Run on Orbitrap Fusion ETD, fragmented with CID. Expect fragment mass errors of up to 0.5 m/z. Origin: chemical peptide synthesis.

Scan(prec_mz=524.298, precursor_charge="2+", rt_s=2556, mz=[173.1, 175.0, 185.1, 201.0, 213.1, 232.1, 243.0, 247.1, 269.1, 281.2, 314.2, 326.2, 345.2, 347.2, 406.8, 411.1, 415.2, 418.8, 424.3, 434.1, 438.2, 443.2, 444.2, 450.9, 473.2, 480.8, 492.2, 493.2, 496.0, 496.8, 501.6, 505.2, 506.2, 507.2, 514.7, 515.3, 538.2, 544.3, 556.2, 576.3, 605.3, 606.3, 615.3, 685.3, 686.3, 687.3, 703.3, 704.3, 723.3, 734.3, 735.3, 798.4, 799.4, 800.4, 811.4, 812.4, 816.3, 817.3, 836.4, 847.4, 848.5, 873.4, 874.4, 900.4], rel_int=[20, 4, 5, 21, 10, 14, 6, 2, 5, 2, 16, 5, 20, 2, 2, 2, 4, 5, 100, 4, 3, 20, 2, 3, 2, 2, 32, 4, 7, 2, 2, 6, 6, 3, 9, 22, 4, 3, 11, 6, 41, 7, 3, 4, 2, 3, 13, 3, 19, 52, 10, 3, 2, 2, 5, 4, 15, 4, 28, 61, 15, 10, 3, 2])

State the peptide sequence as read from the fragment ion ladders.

Since the precursor at m/z 524.298 has charge 2+, its neutral mass is 1046.581 Da.

y series, C-terminal end first, starting from the mass of water plus a proton (19.018):
y1 175.0: +156.0 = R
y2 232.1: +57.1 = G
y3 345.2: +113.1 = L/I
y4 492.2: +147.0 = perhaps F, or M(+15.99)
y5 605.3: +113.1 = L/I
y6 734.3: +129.0 = E
y7 847.4: +113.1 = L/I
Spacing between the final y ion and MH+: 200.2 = possibly A + E, or L/I + S, or T + V

b-ion series, N-terminus onward, starting at 1.007 (a proton):
b2 201.0: +200.0 = possibly A + E, or L/I + S, or T + V
b3 314.2: +113.2 = L/I
b4 443.2: +129.0 = E
b5 556.2: +113.0 = L/I
b6 703.3: +147.1 = perhaps F, or M(+15.99)
b7 816.3: +113.0 = L/I
b8 873.4: +57.1 = G
What remains between the final b ion and the whole peptide (MH+, less water)? 156.2 = R

Putting the steps together: [200.0 Da]LEL[147.1 Da]LGR. This is not a full sequence. I and L are not distinguished.

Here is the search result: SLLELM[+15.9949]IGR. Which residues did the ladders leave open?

The gap of 200.0 is SL, calculated 200.116.
The gap of 147.1 is M[+15.9949], calculated 147.035.
The peptide's calculated mass is 1046.579 Da.

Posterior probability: 99%
Fragment assignments:
| m/z | ion |
|---|---|
| 175.0 | y1+ +R |
| 232.1 | y2+ +G |
| 345.2 | y3+ +I |
| 492.2 | y4+ +M[+15.9949] |
| 605.3 | y5+ +L |
| 734.3 | y6+ +E |
| 847.4 | y7+ +L |
| 424.3 | y7++ |
| 480.8 | y8++ +L |
| 201.0 | b2+ +SL |
| 314.2 | b3+ +L |
| 443.2 | b4+ +E |
| 556.2 | b5+ +L |
| 703.3 | b6+ +M[+15.9949] |
| 816.3 | b7+ +I |
| 873.4 | b8+ +G |
| 538.2 | b5-H2O+ |
| 685.3 | b6-H2O+ |
| 798.4 | b7-H2O+ |
| 173.1 | a2+ |
| 515.3 | precursor-H2O++ |
| 444.2 | b4+ 13C |
| 493.2 | y4+ 13C |
| 606.3 | y5+ 13C |
| 686.3 | b6-H2O+ 13C |
| 704.3 | b6+ 13C |
| 735.3 | y6+ 13C |
| 817.3 | b7+ 13C |
| 848.5 | y7+ 13C |
| 874.4 | b8+ 13C |